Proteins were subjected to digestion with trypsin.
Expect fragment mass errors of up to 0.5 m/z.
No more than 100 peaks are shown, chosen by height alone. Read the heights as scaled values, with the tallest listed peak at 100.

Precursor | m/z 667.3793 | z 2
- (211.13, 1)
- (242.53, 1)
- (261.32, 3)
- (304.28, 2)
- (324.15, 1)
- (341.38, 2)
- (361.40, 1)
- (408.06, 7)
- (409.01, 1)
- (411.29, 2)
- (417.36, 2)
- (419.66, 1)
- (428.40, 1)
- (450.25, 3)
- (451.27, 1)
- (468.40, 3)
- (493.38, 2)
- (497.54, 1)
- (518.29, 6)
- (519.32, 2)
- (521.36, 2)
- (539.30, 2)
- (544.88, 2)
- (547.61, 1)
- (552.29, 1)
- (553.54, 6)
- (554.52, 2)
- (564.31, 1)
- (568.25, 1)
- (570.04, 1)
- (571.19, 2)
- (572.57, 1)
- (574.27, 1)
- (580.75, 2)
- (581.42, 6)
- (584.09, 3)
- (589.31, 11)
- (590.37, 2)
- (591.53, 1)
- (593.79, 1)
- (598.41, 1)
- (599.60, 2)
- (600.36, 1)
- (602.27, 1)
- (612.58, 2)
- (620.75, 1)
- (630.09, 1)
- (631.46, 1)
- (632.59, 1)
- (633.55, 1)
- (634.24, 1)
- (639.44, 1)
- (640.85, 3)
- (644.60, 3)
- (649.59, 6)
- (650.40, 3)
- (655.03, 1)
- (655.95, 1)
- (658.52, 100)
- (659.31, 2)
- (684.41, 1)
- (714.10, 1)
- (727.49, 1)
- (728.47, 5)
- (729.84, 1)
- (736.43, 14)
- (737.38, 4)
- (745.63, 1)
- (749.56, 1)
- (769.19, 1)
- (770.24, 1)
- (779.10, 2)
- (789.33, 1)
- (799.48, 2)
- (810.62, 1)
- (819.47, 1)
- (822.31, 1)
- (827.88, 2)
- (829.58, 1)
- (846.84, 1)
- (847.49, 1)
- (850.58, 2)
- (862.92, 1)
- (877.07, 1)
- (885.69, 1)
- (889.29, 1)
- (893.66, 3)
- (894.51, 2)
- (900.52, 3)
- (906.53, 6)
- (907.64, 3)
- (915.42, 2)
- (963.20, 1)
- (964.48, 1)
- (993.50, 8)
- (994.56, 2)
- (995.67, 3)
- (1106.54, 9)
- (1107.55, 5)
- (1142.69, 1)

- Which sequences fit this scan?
  QVLSGLFATIER
How sure: 99%

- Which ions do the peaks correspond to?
  y2 at 304.28, y3 at 417.36, y4 at 518.29, y4 isotope at 519.32, b6-NH3 at 581.42, y5 at 589.31, y5 isotope at 590.37, parent-H2O++ at 658.52, b7-NH3 at 728.47, y6 at 736.43, y6 isotope at 737.38, b8-NH3 at 799.48, b9-NH3 at 900.52, y8 at 906.53, y8 isotope at 907.64, y9 at 993.50, y9 isotope at 994.56, y10 at 1106.54, y10 isotope at 1107.55

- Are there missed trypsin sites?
  None.